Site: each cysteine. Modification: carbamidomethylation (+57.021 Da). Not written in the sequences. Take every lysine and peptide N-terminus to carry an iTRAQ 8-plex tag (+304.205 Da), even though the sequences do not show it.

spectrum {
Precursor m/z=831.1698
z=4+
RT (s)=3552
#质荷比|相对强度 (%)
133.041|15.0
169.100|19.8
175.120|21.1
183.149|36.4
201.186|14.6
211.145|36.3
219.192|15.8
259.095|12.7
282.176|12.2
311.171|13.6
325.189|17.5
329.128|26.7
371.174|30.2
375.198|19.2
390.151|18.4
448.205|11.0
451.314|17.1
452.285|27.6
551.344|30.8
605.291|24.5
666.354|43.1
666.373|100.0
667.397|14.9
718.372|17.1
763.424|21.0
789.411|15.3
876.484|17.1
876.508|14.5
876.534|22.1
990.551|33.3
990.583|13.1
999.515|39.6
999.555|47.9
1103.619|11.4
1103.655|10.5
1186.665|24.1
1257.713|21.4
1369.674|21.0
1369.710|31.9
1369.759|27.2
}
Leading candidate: FVDPLNLTAMACPAFPLCPLAITEAER (confidence 0.99)
Mods: only the fixed ones | Calculated mass: 3320.6914 Da | Precursor mass error: -12.4 ppm | Matched intensity: 64% | Backbone bonds with an ion: 14 of 26 | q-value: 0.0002 | Protein's organism: Arachis hypogaea | Measured neutral mass: 3320.650 Da | Residues the ladder does not order: T8-F15, P16-C18, P19-L20, T23-E24, A25-E26
Matched peaks: 175.120 = y1; 375.198 = y3; 605.291 = y5; 718.372 = y6; 789.411 = y7; 999.555 = y9; 1369.710 = y12; 452.285 = b1; 551.344 = b2; 666.373 = b3; 763.424 = b4; 876.508 = b5; 990.551 = b6; 1103.655 = b7; 1186.665 = b8-H2O; 1257.713 = b9-H2O; 183.149 = int(PL-CO); 211.145 = int(PL); 325.189 = int(PLN); 329.128 = int(ACP); 371.174 = int(PLC); 133.041 = immonium C(cam)

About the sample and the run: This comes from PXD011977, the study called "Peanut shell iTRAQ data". The origin of the sample is Arachis hypogaea. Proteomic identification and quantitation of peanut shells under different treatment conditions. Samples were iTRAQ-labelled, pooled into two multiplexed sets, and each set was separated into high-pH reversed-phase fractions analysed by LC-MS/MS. The sample: run type: fraction series; material: shell; extract: high-pH reversed-phase peptide fraction; itraq channels: mixed treatment conditions. The enzyme used for digestion was trypsin. Spectra were acquired on TripleTOF 5600.